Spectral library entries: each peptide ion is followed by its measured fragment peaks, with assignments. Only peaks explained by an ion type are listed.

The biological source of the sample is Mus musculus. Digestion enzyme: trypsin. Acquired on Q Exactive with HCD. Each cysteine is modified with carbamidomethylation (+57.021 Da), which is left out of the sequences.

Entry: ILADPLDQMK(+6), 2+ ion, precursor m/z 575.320
84.045|4 [imm Q-17];
86.097|100 [imm L/I];
101.071|5 [imm Q];
135.122|4 [y(1)-18];
153.133|2 [y(1)];
157.134|2 [int. LA-28];
185.128|3 [int. LA];
199.180|57 [a(2)];
227.175|26 [b(2)];
244.092|1 [int. DQ];
298.213|2 [b(3)];
300.157|2 [int. LAD];
326.170|7 [int. DPL];
369.201|6 [y(6)^2+];
395.205|4 [y(3)-17];
412.230|6 [y(3)];
454.229|6 [int. PLDQ];
527.259|7 [y(4)];
585.266|2 [int. PLDQM];
719.377|1 [y(6)-18];
737.394|47 [y(6)];
852.415|6 [y(7)];
923.455|21 [y(8)]
Match confidence: 99%

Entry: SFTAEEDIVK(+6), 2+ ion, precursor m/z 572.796
84.045|15 [imm E-18];
86.097|53 [imm L/I];
102.055|9 [imm E];
120.081|25 [imm F];
135.122|6 [y(1)-18];
136.106|8 [y(1)-17];
145.097|5 [int. TA-28];
153.133|15 [y(1)];
155.081|6 [int. TA-18];
173.091|16 [int. TA];
201.086|4 [int. AE];
207.112|100 [a(2)];
235.107|25 [b(2)];
252.201|9 [y(2)];
318.144|9 [b(3)-18];
358.158|3 [int. EDI];
365.285|11 [y(3)];
518.222|3 [b(5)-18];
609.354|5 [y(5)];
738.392|15 [y(6)];
809.427|16 [y(7)];
910.472|23 [y(8)]
Match confidence: 99%